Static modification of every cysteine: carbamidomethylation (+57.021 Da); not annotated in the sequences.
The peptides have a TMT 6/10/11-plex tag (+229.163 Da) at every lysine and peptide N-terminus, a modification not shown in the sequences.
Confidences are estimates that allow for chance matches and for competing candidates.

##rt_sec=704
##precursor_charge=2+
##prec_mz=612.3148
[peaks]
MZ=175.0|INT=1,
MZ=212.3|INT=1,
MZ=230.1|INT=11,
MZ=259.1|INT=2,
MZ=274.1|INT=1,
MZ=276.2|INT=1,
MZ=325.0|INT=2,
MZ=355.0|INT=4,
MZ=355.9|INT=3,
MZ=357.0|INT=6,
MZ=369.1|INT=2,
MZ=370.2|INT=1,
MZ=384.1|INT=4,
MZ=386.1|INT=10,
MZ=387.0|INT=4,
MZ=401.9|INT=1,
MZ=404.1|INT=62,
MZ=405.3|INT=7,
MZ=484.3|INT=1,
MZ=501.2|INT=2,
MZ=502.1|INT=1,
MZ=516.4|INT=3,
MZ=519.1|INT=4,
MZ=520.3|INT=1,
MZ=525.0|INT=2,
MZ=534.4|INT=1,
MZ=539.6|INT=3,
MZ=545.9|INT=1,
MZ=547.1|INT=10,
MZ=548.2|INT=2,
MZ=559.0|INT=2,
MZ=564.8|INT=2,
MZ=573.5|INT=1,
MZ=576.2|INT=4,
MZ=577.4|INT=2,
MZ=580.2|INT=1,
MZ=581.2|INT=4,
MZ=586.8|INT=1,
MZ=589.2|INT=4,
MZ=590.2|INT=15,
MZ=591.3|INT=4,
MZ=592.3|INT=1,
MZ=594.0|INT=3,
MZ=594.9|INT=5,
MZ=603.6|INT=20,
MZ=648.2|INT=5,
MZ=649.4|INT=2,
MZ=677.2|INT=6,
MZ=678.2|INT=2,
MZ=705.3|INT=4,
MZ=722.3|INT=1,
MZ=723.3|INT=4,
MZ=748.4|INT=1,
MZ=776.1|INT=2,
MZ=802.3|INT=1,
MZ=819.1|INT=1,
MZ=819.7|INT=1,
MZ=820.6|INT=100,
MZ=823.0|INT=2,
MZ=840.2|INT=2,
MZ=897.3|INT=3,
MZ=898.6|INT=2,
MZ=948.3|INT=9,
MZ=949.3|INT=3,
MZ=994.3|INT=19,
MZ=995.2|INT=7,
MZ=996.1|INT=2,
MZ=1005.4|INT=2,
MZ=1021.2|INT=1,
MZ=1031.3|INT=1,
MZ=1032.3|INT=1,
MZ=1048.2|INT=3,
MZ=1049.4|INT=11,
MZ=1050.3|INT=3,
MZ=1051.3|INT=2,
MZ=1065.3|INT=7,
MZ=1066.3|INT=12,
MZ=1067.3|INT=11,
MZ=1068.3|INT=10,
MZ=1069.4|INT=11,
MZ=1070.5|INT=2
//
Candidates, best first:
- PGYTGDQTR, 99%
Elemental formula: C49[13C]4H83N14[15N]O18; Calculated mass: 1222.6145 Da; Precursor error: +0.4 ppm; Explained intensity: 31%; Bond coverage: 8 of 8; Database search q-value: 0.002; Protein match: Thrombospondin-4 (Thbs4, Q9Z1T2); Position in protein: 410-418; Organism: Mus musculus; Order not shown by the fragments: none
Assignments: 259.1: y2-NH3 | 384.1: b2 | 386.1: y3-H2O | 404.1: y3 | 405.3: y3+i | 547.1: b3 | 548.2: b3+i | 576.2: y5 | 648.2: b4 | 649.4: b4+i | 677.2: y6 | 678.2: y6+i | 705.3: b5 | 840.2: y7 | 897.3: y8 | 948.3: b7 | 949.3: b7+i | 1049.4: b8 | 1050.3: b8+i

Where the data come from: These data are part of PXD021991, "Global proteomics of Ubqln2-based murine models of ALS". Species in the dataset: Homo sapiens and Mus musculus. Experimental condition: material: hippocampus; tmt channels: Ubqln2 knockout and wild type littermates mixed; method: TMT10-plex SPS-MS3, Orbitrap Fusion; fraction: 10. Proteins were digested with trypsin. Spectra were acquired by CID fragmentation. Fragment m/z values are accurate only to about 0.5.